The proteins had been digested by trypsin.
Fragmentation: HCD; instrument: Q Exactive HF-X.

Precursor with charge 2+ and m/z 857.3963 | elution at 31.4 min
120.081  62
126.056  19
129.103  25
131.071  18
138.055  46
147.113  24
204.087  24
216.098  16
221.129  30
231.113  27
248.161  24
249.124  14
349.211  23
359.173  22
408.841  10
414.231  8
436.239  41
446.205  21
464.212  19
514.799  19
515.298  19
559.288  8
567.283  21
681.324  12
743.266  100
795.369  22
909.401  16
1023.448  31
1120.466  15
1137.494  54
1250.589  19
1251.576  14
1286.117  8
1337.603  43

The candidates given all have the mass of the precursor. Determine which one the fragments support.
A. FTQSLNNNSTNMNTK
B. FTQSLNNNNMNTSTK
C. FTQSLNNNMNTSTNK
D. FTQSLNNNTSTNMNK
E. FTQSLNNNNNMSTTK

Candidate E, FTQSLNNNNNMSTTK.

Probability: 0.99
Labelled peaks: immonium F 120.081 | y_1-18 129.103 | y_1 147.113 | internal QS 216.098 | a_2 221.129 | b_2-18 231.113 | y_2 248.161 | b_2 249.124 | y_3 349.211 | b_3-18 359.173 | y_4 436.239 | b_4-18 446.205 | b_4 464.212 | b_5-18 559.288 | y_5 567.283 | y_6 681.324 | y_7 795.369 | y_8 909.401 | y_9 1023.448 | y_10-17 1120.466 | y_10 1137.494 | y_11 1250.589 | y_12 1337.603